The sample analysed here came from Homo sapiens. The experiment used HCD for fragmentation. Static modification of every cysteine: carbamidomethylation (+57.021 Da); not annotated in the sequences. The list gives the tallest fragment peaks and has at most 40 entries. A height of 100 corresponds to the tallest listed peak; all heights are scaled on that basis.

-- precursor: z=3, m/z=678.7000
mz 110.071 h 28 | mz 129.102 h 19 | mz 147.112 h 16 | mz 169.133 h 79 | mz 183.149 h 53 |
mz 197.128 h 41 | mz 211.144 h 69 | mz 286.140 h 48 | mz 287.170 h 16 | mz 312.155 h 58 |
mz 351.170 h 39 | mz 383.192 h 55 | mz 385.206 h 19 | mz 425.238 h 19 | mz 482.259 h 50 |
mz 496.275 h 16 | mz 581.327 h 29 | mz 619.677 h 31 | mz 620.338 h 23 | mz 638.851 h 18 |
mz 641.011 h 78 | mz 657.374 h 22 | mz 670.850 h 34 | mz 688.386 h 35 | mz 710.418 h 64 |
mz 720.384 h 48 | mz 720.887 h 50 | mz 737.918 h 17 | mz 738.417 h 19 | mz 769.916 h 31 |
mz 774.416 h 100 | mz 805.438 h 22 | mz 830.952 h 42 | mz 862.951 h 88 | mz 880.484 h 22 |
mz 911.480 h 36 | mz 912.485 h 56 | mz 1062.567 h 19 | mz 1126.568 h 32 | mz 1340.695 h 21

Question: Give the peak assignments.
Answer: y1 +K at 147.11, y3 +GM[+15.9949] at 351.17, y7 at 774.42, y8 +H at 911.48, y10 +SQ at 1126.57, y12 +TL at 1340.70, y12(2+) at 670.85, y13(2+) +V at 720.38, y14(2+) +V at 769.92, y15(2+) +A at 805.44, y16(2+) +D at 862.95, y17(2+) +V at 912.49, y18(3+) +P at 641.01, b2 +LP at 211.14, b4 +VD at 425.24, b5 +A at 496.28, y1-H2O at 129.10, y3-CH4SO at 287.17, y7-CH4SO at 710.42, y10-CH4SO at 1062.57, y12-CH4SO(2+) at 638.85, y13-CH4SO(2+) at 688.39, y14-CH4SO(2+) at 737.92, y16-CH4SO(2+) at 830.95, y17-CH4SO(2+) at 880.48, a2 at 183.15, parent-CH4SO(3+) at 657.37, PV-CO internal at 169.13, PV internal at 197.13, VDA internal at 286.14, PVD internal at 312.16, PVDA internal at 383.19, VDAV internal at 385.21, PVDAV internal at 482.26, PVDAVV internal at 581.33, H immonium at 110.07, y13(2+)+i at 720.89, y14-CH4SO(2+)+i at 738.42

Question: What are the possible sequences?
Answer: LPVDAVVTLSQHPNIVGM[+15.9949]K (fairly confident, 90%)